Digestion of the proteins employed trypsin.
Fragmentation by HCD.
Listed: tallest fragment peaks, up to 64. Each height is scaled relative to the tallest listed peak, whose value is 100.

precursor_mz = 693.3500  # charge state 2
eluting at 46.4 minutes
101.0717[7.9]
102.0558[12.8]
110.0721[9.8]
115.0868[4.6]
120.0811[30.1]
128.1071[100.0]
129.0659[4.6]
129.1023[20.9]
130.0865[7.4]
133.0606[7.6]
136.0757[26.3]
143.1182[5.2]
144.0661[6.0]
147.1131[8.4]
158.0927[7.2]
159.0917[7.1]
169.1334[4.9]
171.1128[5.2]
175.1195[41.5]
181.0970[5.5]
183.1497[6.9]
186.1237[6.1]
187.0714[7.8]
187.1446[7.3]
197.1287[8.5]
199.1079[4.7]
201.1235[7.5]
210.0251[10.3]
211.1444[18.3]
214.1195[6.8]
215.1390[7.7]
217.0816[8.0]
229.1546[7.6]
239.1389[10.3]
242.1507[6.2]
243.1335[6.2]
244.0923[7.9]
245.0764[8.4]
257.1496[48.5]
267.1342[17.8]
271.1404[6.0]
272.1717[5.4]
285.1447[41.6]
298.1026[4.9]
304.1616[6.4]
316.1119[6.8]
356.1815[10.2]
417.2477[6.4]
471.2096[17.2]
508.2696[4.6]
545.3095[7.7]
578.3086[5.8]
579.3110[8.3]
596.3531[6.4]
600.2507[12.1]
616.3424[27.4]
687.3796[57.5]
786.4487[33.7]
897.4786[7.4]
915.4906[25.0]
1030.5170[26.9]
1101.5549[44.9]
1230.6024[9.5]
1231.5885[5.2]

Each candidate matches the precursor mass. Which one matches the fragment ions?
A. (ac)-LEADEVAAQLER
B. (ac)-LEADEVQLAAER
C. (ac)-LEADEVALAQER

Candidate A, (ac)-LEADEVAAQLER. For the b and y ions, the match counts are 15 for A, 12 for B and 13 for C.

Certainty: almost certain
Fragment assignments: y(1) at 175.12, y(2) at 304.16, y(3) at 417.25, y(4) at 545.31, y(5) at 616.34, y(6) at 687.38, y(7) at 786.45, y(8) at 915.49, y(9) at 1030.52, y(10) at 1101.55, y(11) at 1230.60, b(2) at 285.14, b(3) at 356.18, b(4) at 471.21, b(5) at 600.25, y(1)-NH3 at 158.09, y(8)-H2O at 897.48, b(2)-H2O at 267.13, a(1) at 128.11, a(2) at 257.15, int. VA-CO at 143.12, int. VA at 171.11, int. AD at 187.07, int. LE-CO at 215.14, int. DE-CO at 217.08, int. QL at 242.15, int. LE at 243.13, int. DE at 245.08, int. AAQ at 271.14, int. EAD-H2O at 298.10, int. EAD at 316.11, immonium Q at 101.07, immonium E at 102.06